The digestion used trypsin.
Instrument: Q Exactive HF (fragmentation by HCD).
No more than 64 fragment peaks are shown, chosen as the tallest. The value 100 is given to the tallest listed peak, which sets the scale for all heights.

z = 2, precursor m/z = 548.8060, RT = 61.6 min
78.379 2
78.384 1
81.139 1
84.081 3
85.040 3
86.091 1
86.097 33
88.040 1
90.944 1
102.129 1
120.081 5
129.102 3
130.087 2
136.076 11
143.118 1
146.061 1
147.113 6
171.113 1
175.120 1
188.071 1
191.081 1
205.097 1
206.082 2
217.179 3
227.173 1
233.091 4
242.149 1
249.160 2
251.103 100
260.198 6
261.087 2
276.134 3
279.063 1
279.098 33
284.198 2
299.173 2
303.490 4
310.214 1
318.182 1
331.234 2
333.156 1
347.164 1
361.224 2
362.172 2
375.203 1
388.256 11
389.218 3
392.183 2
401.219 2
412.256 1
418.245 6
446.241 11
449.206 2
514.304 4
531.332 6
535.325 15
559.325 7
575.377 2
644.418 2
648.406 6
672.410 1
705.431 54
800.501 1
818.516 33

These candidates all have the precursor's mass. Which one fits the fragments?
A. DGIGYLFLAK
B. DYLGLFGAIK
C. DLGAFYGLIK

Selected: B, DYLGLFGAIK. Matched b and y ions by option: 2 for A, 11 for B and 2 for C.

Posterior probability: 99%
What each peak is:
mz,ion
251.103,a2
705.431,y7
818.516,y8
279.098,b2
86.097,imm L/I
535.325,y5
136.076,imm Y
388.256,y4
260.198,y2
147.113,y1
648.406,y6
120.081,imm F
276.134,internal FGA
129.102,y1-H2O
389.218,internal LFGA
84.081,imm K-NH3
331.234,y3
392.183,b3
130.087,y1-NH3
261.087,b2-H2O
284.198,internal LGL
449.206,b4
88.040,a1
375.203,internal GLFG
242.149,internal GAI
318.182,internal GLF
171.113,internal LG
205.097,internal FG
143.118,internal LG-CO